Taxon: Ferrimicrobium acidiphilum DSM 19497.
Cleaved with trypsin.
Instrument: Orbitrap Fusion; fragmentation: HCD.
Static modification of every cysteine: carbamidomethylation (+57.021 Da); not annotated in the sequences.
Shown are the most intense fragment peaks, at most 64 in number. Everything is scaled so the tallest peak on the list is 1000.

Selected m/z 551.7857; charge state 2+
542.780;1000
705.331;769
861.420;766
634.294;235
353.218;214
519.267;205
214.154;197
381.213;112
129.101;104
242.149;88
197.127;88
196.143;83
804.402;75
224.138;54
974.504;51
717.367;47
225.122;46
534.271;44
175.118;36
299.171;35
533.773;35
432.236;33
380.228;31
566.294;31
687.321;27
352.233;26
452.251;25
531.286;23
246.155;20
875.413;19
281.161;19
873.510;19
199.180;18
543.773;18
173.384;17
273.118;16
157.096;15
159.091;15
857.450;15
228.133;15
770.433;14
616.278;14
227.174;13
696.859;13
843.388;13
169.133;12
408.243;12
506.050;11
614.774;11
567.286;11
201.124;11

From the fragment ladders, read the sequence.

The precursor is at m/z 551.7857, its charge is 2+, and its neutral mass is 1101.557 Da.

y fragments, read from the C-terminus, starting with one water and one proton (19.018):
y1 175.118: +156.100 = R
y2 246.155: +71.037 = A
y3 432.236: +186.081 = W
y4 519.267: +87.031 = S
y5 634.294: +115.027 = D
y6 705.331: +71.037 = A
y7 804.402: +99.071 = V
y8 861.420: +57.018 = G
y9 974.504: +113.084 = L/I
The gap from the last y ion to the whole peptide (MH+) is 128.06, which corresponds to Q

b ladder, read from the N-terminal end, beginning with a proton (1.007):
b2 242.149: +241.142 = a gap that fits L/I + Q (order open)
b3 299.171: +57.022 = G

Sequence matched: QLGVADSWAR (theoretical mass 1101.557 Da). Telling L from I takes more than these masses.

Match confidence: very high
Fragment assignments: 175.118: y1; 246.155: y2; 432.236: y3; 519.267: y4; 634.294: y5; 705.331: y6; 804.402: y7; 861.420: y8; 974.504: y9; 242.149: b2; 299.171: b3; 616.278: y5-H2O; 687.321: y6-H2O; 224.138: b2-H2O; 225.122: b2-NH3; 281.161: b3-H2O; 380.228: b4-H2O; 381.213: b4-NH3; 452.251: b5-NH3; 566.294: b6-H2O; 214.154: a2; 542.780: prec-H2O(2+); 129.101: GV-CO internal; 157.096: GV internal; 228.133: GVA internal; 159.091: Imm-W